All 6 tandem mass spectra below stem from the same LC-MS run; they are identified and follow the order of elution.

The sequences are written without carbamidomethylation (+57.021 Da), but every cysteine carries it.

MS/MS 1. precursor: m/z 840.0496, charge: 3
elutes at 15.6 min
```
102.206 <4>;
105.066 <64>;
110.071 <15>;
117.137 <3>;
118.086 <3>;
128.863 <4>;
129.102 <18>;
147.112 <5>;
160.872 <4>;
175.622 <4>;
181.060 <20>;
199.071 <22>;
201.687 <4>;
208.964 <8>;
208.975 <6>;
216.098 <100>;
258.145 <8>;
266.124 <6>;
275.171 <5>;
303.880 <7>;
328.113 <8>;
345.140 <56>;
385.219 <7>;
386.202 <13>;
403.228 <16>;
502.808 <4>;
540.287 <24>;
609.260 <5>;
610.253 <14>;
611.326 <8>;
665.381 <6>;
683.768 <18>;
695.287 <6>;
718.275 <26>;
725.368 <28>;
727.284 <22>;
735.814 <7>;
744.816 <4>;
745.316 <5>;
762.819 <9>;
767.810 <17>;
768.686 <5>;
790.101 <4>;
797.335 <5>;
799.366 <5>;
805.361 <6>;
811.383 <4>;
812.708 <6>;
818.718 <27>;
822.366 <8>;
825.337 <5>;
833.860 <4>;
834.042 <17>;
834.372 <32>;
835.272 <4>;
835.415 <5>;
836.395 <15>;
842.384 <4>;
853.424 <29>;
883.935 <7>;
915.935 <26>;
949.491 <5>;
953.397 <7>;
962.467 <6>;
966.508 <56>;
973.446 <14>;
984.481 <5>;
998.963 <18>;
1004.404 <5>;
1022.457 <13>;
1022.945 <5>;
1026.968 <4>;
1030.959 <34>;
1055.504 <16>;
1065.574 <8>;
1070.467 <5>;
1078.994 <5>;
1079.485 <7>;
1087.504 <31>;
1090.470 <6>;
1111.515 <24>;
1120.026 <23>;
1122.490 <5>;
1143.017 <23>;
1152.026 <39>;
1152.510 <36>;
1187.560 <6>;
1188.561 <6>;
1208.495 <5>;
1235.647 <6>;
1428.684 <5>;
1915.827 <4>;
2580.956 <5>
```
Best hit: SQEIDDHQHEM(ox)SVLQNAHQQK
Chance of being right: 0.99
Formula: C102H160N34O39S
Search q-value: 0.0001
Assignments: 110.071 [imm. H], 129.102 [y1-H2O], 147.112 [y1], 199.071 [b2-NH3], 216.098 [b2], 258.145 [y2-NH3], 266.124 [int(HQ)], 275.171 [y2], 328.113 [b3-NH3], 345.140 [b3], 385.219 [y3-H2O], 386.202 [y3-NH3], 403.228 [y3], 540.287 [y4], 610.253 [b10++], 611.326 [y5], 683.768 [b11++], 718.275 [b12-H2O++], 725.368 [y6], 727.284 [b12++], 767.810 [b13-H2O++], 797.335 [a7], 818.718 [p-CH4SO+++], 825.337 [b7], 834.042 [p-H2O+++], 834.372 [p-NH3+++], 836.395 [y7-NH3], 853.424 [y7], 883.935 [y15-CH4SO++], 915.935 [y15++], 949.491 [y8-NH3], 953.397 [b8], 966.508 [y8], 973.446 [y16++], 998.963 [y17-CH4SO++], 1022.457 [y17-NH3++], 1030.959 [y17++], 1055.504 [y18-CH4SO++], 1065.574 [y9], 1078.994 [y18-NH3++], 1087.504 [y18++], 1120.026 [y19-CH4SO++], 1122.490 [b19++], 1143.017 [y19-H2O++], 1152.026 [y19++], 1235.647 [y11-CH4SO], 1428.684 [y12]

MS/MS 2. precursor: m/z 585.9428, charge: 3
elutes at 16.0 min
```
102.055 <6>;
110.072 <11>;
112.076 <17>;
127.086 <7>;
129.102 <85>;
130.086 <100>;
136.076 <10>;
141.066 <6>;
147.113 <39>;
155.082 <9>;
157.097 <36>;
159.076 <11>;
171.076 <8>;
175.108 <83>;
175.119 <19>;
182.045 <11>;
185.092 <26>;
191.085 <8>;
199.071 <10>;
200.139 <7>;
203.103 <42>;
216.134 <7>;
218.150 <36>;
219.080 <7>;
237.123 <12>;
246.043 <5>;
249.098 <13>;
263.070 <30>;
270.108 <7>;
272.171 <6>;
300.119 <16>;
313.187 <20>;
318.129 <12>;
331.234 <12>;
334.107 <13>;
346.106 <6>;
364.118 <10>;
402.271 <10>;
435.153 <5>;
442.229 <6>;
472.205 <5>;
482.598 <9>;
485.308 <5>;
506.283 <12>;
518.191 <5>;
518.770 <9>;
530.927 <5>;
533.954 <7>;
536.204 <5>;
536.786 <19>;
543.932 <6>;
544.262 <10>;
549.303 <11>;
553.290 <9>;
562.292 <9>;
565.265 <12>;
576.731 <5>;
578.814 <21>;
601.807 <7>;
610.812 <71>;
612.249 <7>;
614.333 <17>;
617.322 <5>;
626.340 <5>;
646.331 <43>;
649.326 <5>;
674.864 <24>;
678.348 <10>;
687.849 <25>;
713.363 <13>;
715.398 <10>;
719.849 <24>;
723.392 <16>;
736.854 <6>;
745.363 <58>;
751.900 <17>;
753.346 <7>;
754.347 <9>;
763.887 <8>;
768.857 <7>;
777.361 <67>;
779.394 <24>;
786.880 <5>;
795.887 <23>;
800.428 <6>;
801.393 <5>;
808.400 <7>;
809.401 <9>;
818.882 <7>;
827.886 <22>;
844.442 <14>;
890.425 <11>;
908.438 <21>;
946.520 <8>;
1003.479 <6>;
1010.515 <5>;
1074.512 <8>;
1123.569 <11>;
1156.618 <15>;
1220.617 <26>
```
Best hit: TTDM(ox)APSKETEM(ox)ALAK
Chance of being right: 0.99
Formula: C71H122N18O29S2
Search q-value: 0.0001
Assignments: 102.055 [imm. E], 129.102 [y1-H2O], 130.086 [y1-NH3], 147.113 [y1], 175.108 [a2], 185.092 [b2-H2O], 191.085 [int(M(ox)A-CO)], 200.139 [y2-H2O], 203.103 [b2], 216.134 [int(SK)], 218.150 [y2], 219.080 [int(M(ox)A)], 263.070 [int(DM(ox))], 300.119 [b3-H2O], 313.187 [int(PSK)], 318.129 [b3], 331.234 [y3], 334.107 [int(DM(ox)A)], 346.106 [int(TDM(ox)-H2O)], 364.118 [int(TDM(ox))], 402.271 [y4], 435.153 [int(TDM(ox)A)], 442.229 [int(PSKE)], 472.205 [b5-CH4SO], 485.308 [y5-CH4SO], 518.191 [b5-H2O], 518.770 [y9++], 536.204 [b5], 549.303 [y5], 562.292 [y10++], 578.814 [y11-CH4SO++], 601.807 [y11-H2O++], 610.812 [y11++], 614.333 [y12-CH4SO++], 646.331 [y12++], 678.348 [y6], 687.849 [y13-CH4SO++], 715.398 [y7-CH4SO], 719.849 [y13++], 745.363 [y14-CH4SO++], 777.361 [y14++], 779.394 [y7], 795.887 [y15-CH4SO++], 818.882 [y15-H2O++], 827.886 [y15++], 844.442 [y8-CH4SO], 890.425 [y8-H2O], 908.438 [y8], 1123.569 [y10], 1156.618 [y11-CH4SO], 1220.617 [y11]

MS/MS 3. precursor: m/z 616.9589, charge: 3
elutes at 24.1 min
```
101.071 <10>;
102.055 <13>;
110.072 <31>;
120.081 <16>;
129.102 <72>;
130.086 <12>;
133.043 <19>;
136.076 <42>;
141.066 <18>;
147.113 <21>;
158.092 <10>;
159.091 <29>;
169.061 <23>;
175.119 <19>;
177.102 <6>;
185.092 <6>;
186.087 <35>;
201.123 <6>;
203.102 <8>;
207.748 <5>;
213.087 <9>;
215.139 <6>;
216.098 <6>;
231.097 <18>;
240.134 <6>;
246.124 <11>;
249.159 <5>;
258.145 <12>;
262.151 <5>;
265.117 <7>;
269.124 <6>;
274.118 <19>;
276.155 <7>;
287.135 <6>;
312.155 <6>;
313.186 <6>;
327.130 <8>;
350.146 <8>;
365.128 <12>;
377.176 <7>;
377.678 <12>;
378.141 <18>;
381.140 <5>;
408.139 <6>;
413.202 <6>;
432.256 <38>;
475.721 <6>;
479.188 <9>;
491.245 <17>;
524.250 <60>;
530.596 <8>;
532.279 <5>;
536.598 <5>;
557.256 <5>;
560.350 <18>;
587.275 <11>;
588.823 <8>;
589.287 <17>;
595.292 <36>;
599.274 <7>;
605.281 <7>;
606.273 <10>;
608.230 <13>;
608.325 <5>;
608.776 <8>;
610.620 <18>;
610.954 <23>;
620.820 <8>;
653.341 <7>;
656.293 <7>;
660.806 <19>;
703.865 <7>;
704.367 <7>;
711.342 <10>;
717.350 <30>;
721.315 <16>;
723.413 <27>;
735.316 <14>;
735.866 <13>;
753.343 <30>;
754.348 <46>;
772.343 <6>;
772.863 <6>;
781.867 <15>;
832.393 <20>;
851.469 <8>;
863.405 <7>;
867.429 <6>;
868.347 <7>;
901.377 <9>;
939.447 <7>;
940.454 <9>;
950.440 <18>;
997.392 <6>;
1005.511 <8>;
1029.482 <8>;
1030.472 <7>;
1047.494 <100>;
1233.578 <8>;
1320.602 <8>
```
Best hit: ANTELSWPSKEDSQEK
Chance of being right: 0.99
Formula: C78H121N21O31
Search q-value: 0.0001
Assignments: 101.071 [imm. Q], 102.055 [imm. E], 129.102 [y1-H2O], 130.086 [y1-NH3], 147.113 [y1], 158.092 [a2], 159.091 [imm. W], 169.061 [b2-NH3], 186.087 [b2], 246.124 [y4++], 258.145 [y2-H2O], 269.124 [b3-H2O], 276.155 [y2], 287.135 [b3], 313.186 [int(PSK)], 475.721 [y8++], 491.245 [y4], 524.250 [y9++], 557.256 [int(PSKED)], 606.273 [y5], 608.776 [y10-NH3++], 610.954 [p-H2O+++], 660.806 [y11++], 717.350 [y12++], 735.316 [y6], 772.863 [y13-H2O++], 781.867 [y13++], 832.393 [y14++], 863.405 [y7], 950.440 [y8], 1029.482 [y9-H2O], 1030.472 [y9-NH3], 1047.494 [y9], 1233.578 [y10], 1320.602 [y11]

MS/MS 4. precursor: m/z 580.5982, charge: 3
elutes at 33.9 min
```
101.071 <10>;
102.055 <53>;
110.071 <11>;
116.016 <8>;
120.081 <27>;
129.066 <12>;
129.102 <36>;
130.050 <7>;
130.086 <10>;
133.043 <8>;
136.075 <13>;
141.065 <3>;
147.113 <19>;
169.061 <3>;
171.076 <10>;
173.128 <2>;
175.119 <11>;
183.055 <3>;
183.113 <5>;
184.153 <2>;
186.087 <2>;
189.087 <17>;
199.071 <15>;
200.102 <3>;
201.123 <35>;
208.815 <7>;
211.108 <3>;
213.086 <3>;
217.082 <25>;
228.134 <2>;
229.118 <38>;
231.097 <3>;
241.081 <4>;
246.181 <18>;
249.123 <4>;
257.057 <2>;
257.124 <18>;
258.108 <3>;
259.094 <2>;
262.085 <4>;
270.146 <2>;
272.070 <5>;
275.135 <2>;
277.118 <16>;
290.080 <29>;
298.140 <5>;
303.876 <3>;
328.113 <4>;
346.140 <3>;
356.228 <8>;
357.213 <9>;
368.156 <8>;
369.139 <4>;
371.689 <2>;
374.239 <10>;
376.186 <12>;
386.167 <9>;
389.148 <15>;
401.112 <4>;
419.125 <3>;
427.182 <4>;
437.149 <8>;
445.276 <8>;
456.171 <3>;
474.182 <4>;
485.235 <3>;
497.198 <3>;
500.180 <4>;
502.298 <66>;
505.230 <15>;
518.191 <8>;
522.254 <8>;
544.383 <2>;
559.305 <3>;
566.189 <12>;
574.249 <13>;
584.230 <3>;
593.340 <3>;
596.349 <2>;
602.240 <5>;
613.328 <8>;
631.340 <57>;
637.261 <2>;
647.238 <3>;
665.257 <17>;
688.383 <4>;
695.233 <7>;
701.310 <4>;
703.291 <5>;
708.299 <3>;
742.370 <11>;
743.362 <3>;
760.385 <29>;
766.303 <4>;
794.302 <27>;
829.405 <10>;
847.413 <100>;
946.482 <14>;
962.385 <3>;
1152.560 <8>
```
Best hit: VEFECEVSEEGAQVK
Chance of being right: 0.99
Formula: C73H114N18O29S
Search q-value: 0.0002
Assignments: 101.071 [imm. Q], 102.055 [imm. E], 120.081 [imm. F], 129.066 [int(GA)], 129.102 [y1-H2O], 130.086 [y1-NH3], 133.043 [imm. C(cam)], 147.113 [y1], 189.087 [int(SE-CO)], 199.071 [int(SE-H2O)], 200.102 [int(AQ)], 201.123 [a2], 211.108 [b2-H2O], 217.082 [int(SE)], 228.134 [int(QV)], 229.118 [b2], 231.097 [int(EE-CO)], 241.081 [int(EE-H2O)], 246.181 [y2], 249.123 [int(EF-CO)], 257.124 [int(GAQ)], 258.108 [int(EGA)], 259.094 [int(EE)], 262.085 [int(EC-CO)], 272.070 [int(EC-H2O)], 277.118 [int(EF)], 290.080 [int(EC)], 356.228 [y3-H2O], 357.213 [y3-NH3], 371.689 [y7-H2O++], 374.239 [y3], 376.186 [b3], 386.167 [int(EGAQ)], 389.148 [int(CEV)], 401.112 [int(ECE-H2O)], 419.125 [int(ECE)], 437.149 [int(FEC)], 445.276 [y4], 502.298 [y5], 505.230 [b4], 518.191 [int(ECEV)], 566.189 [int(EFEC)], 613.328 [y6-H2O], 631.340 [y6], 637.261 [a5], 665.257 [b5], 742.370 [y7-H2O], 743.362 [y7-NH3], 760.385 [y7], 766.303 [a6], 794.302 [b6], 829.405 [y8-H2O], 847.413 [y8], 946.482 [y9], 962.385 [b8-H2O]

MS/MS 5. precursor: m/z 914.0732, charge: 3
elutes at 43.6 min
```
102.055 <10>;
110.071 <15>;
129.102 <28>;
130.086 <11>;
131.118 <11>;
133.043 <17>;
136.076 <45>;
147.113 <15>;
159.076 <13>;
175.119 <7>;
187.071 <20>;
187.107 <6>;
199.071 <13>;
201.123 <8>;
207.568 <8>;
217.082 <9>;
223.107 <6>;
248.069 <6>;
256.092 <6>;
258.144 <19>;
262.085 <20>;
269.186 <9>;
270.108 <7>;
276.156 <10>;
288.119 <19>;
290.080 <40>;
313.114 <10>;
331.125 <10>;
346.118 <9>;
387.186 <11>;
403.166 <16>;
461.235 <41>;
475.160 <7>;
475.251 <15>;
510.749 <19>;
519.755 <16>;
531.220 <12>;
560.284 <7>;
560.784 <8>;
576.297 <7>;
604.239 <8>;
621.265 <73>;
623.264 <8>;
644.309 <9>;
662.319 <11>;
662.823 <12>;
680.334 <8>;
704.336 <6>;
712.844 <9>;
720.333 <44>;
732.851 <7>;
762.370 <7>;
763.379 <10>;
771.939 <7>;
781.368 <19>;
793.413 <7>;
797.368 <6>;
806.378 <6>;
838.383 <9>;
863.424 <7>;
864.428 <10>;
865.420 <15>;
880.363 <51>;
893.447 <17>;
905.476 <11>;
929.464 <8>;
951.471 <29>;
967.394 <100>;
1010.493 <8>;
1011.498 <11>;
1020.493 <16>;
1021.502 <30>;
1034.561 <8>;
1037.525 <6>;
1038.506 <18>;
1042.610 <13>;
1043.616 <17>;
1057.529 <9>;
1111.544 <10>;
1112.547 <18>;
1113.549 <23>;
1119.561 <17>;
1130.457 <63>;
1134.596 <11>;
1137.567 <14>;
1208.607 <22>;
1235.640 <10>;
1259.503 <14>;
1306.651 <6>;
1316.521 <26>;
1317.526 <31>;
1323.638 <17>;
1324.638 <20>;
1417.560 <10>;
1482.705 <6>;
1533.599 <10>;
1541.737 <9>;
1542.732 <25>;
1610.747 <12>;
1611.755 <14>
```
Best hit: CELQIHGLSVADTGEYSCVCGQEK
Chance of being right: 0.99
Formula: C112H178N32O42S3
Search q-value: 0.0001
Assignments: 102.055 [imm. E], 110.071 [imm. H], 129.102 [y1-H2O], 130.086 [y1-NH3], 133.043 [a1], 136.076 [imm. Y], 147.113 [y1], 159.076 [int(TG)], 187.071 [int(AD)], 187.107 [int(SV)], 199.071 [int(DT-H2O)], 201.123 [int(LS)], 217.082 [int(DT)], 248.069 [int(SC)], 258.144 [y2-H2O], 262.085 [a2], 270.108 [int(ADT-H2O)], 276.156 [y2], 288.119 [int(ADT)], 290.080 [b2], 346.118 [int(CGQ)], 387.186 [y3-NH3], 403.166 [b3], 461.235 [y4], 475.160 [int(CGQE)], 510.749 [b9-H2O++], 519.755 [b9++], 531.220 [b4], 560.284 [b10-H2O++], 560.784 [b10-H2O++ isotope], 604.239 [y5-NH3], 621.265 [y5], 644.309 [b5], 662.319 [b12++], 662.823 [b12++ isotope], 704.336 [b13-NH3++], 712.844 [b13++], 720.333 [y6], 781.368 [b6], 797.368 [b15-NH3++], 838.383 [b7], 880.363 [y7], 951.471 [b8], 967.394 [y8], 1020.493 [b9-H2O], 1038.506 [b9], 1119.561 [b10-H2O], 1130.457 [y9], 1137.567 [b10], 1208.607 [b11], 1259.503 [y10], 1316.521 [y11], 1317.526 [y11 isotope], 1323.638 [b12], 1324.638 [b12 isotope], 1417.560 [y12], 1610.747 [b15], 1611.755 [b15 isotope]

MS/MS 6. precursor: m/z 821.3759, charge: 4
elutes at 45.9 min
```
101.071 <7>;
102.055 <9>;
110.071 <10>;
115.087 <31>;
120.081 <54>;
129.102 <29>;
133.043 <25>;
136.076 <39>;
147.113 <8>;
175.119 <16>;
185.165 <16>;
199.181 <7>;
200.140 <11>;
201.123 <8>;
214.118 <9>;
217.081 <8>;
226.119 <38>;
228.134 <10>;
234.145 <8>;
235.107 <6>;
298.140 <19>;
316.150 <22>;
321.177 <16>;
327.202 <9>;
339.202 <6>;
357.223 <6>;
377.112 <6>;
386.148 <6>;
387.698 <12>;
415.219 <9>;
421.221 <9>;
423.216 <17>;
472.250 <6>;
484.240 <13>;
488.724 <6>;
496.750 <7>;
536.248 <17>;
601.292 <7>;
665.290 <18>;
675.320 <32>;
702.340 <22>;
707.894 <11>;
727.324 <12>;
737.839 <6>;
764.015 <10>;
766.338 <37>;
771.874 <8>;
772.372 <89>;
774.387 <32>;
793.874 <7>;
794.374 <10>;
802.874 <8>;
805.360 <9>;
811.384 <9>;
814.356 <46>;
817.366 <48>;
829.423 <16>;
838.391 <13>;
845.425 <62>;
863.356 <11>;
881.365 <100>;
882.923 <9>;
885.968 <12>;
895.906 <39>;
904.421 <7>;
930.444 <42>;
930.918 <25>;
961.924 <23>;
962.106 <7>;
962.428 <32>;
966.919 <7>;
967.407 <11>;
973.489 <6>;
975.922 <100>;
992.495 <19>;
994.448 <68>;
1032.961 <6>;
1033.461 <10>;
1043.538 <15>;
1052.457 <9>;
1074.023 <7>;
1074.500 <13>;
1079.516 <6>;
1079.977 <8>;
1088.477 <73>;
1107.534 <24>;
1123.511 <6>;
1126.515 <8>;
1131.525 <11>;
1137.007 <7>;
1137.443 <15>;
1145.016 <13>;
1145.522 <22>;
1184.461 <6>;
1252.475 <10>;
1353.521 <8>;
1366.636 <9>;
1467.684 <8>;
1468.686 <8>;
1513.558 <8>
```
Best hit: RQNFEVAFSSAETHADCPQLLDTEDM(ox)VR
Chance of being right: 0.99
Formula: C137H212N40O50S2
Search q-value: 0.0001
Assignments: 101.071 [imm. Q], 102.055 [imm. E], 110.071 [imm. H], 120.081 [imm. F], 133.043 [imm. C(cam)], 175.119 [y1], 217.081 [int(DT)], 226.119 [int(PQ)], 235.107 [int(FS)], 339.202 [int(PQL)], 357.223 [y3-CH4SO], 386.148 [int(CPQ)], 387.698 [b6++], 421.221 [y3], 423.216 [b7++], 472.250 [y4-CH4SO], 488.724 [y8-H2O++], 496.750 [b8++], 536.248 [y4], 601.292 [y5-CH4SO], 665.290 [y5], 675.320 [b5], 702.340 [y6-CH4SO], 737.839 [y12-H2O++], 766.338 [y6], 774.387 [b6], 793.874 [b14-H2O++], 794.374 [b14-H2O++ isotope], 802.874 [b14++], 817.366 [y7-CH4SO], 838.391 [b15++], 845.425 [b7], 863.356 [y7-H2O], 881.365 [y7], 895.906 [b16++], 930.444 [y8-CH4SO], 966.919 [b17-H2O++], 967.407 [b17-NH3++], 975.922 [b17++], 992.495 [b8], 994.448 [y8], 1043.538 [y9-CH4SO], 1079.516 [b9], 1088.477 [b19++], 1107.534 [y9], 1145.016 [b20++], 1145.522 [b20++ isotope], 1366.636 [b12], 1467.684 [b13], 1468.686 [b13 isotope]

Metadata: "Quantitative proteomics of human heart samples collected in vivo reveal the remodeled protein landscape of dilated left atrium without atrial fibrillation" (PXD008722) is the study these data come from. The sample was prepared from Homo sapiens. Enzyme: trypsin. Recorded with HCD fragmentation (instrument: Q Exactive).